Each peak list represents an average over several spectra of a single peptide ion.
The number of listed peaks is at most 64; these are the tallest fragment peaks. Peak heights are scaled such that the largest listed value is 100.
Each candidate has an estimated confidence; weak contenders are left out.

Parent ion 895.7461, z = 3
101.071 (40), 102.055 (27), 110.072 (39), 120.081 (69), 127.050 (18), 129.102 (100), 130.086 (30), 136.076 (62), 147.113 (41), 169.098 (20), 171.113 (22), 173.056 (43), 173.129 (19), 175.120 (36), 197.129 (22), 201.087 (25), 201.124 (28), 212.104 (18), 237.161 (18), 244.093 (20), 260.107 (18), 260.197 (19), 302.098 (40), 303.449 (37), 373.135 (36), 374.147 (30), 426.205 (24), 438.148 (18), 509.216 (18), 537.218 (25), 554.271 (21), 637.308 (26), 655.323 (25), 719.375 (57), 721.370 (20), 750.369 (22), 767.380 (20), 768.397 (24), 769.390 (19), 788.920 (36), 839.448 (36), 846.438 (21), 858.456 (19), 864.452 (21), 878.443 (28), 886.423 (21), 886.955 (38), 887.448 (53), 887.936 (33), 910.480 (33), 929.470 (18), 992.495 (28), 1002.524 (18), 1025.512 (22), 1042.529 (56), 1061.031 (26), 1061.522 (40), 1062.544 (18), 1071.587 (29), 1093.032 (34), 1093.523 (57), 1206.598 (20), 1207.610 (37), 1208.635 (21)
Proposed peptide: GDEAQPNEEGLKFYDDM[Oxidation]IDELLK
Match probability: 0.90
Alternatives: none in contention
Calculated mass: 2684.2163 Da; Explained intensity: 39%; Bond coverage: 8 of 22; Order not shown by the fragments: G1-D2, P6-Y14, D16-L21
Explained peaks:
101.071 (40) [Q immonium], 102.055 (27) [E immonium], 110.072 (39) [?], 120.081 (69) [F immonium], 127.050 (18) [?], 129.102 (100) [y(1)-18], 130.086 (30) [y(1)-17], 136.076 (62) [Y immonium], 147.113 (41) [y(1)], 169.098 (20) [?], 171.113 (22) [?], 173.056 (43) [b(2)], 173.129 (19) [?], 175.120 (36) [?], 197.129 (22) [?], 201.087 (25) [?], 201.124 (28) [?], 212.104 (18) [?], 237.161 (18) [?], 244.093 (20) [?], 260.107 (18) [?], 260.197 (19) [y(2)], 302.098 (40) [b(3)], 303.449 (37) [?], 373.135 (36) [b(4)], 374.147 (30) [?], 426.205 (24) [int(EAQP)], 438.148 (18) [?], 509.216 (18) [?], 537.218 (25) [?], 554.271 (21) [y(9)(2+)], 637.308 (26) [?], 655.323 (25) [?], 719.375 (57) [?], 721.370 (20) [?], 750.369 (22) [?], 767.380 (20) [?], 768.397 (24) [?], 769.390 (19) [?], 788.920 (36) [?], 839.448 (36) [?], 846.438 (21) [?], 858.456 (19) [?], 864.452 (21) [?], 878.443 (28) [?], 886.423 (21) [?], 886.955 (38) [?], 887.448 (53) [?], 887.936 (33) [?], 910.480 (33) [?], 929.470 (18) [?], 992.495 (28) [y(8)], 1002.524 (18) [?], 1025.512 (22) [?], 1042.529 (56) [?], 1061.031 (26) [y(18)-64(2+)], 1061.522 (40) [y(18)-64(2+) 13C], 1062.544 (18) [?], 1071.587 (29) [?], 1093.032 (34) [y(18)(2+)], 1093.523 (57) [y(18)(2+) 13C], 1206.598 (20) [y(10)-64], 1207.610 (37) [?], 1208.635 (21) [?]

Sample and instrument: The sample was obtained from Escherichia coli. The data were collected using HCD fragmentation.